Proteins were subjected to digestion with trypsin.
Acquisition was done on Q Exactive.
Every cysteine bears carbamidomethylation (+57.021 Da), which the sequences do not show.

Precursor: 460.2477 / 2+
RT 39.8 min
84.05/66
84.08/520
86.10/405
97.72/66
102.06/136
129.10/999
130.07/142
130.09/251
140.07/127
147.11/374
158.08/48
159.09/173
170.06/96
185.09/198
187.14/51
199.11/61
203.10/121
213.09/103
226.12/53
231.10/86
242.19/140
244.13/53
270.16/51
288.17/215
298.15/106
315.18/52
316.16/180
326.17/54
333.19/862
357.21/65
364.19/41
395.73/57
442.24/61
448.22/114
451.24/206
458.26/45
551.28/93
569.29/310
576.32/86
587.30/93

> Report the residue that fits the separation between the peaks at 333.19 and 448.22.
The match is aspartate (D): gap 115.03, residue mass 115.03.

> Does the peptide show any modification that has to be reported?
None.

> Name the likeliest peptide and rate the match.
ETLKDWK
Assignment confidence: 99%

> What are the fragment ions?
imm(E-H2O): 84.05
imm(K-NH3): 84.08
imm(L/I): 86.10
a_1: 102.06
y_1-H2O: 129.10
y_1-NH3: 130.09
y_1: 147.11
imm(W): 159.09
a_2: 203.10
b_2-H2O: 213.09
b_2: 231.10
int. LK: 242.19
int. KD: 244.13
y_2-H2O: 315.18
y_2-NH3: 316.16
b_3-H2O: 326.17
y_2: 333.19
int. LKD: 357.21
y_6²⁺: 395.73
y_3: 448.22
p-H2O²⁺: 451.24
int. TLKD: 458.26
b_5-H2O: 569.29
y_4: 576.32
b_5: 587.30

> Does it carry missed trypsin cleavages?
Missed after K4; count 1.

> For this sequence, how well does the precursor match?
The deviation from the calculated m/z of 460.2478 is -0.3 ppm.